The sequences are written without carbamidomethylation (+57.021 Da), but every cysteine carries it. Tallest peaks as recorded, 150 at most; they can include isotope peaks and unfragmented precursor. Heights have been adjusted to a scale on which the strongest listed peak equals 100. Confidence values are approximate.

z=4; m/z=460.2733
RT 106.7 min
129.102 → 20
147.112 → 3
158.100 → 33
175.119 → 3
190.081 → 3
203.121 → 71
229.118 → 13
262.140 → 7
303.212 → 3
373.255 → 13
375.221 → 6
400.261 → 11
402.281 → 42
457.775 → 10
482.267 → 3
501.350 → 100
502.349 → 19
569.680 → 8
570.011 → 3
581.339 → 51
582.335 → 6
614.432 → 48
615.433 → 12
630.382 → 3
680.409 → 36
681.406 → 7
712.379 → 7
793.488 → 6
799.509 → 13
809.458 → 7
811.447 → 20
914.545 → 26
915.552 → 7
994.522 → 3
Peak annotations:
147.112,y1
303.212,y2
402.281,y3
501.350,y4
614.432,y5
799.509,y7
400.261,y7++
914.545,y8
457.775,y8++
569.680,y15+++
712.379,b6
811.447,b7
129.102,y1-H2O
203.121,a2
229.118,int VE
502.349,y4 13C
570.011,y15+++ 13C
615.433,y5 13C
915.552,y8 13C
Ranking: {"MVERPVVIDGQIVVRK": "99%"}
Modifications: none; Formula: C81H144N24O22S; Error: +1.8 ppm; Share of listed intensity explained: 70%; Bonds covered: 10 of 15

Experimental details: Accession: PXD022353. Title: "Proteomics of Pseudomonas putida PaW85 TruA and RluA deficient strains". The sample was sourced from Pseudomonas putida KT2440. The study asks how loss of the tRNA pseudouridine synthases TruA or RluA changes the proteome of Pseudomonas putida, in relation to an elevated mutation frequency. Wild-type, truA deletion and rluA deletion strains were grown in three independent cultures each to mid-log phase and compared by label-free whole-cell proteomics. Conditions of this sample: strain: PaW85 (KT2440 isogenic); material: whole cells; genotype: wild type; medium: M9 glucose + casamino acids; time: mid-log phase. Digest: trypsin. Spectra were acquired on LTQ Orbitrap XL.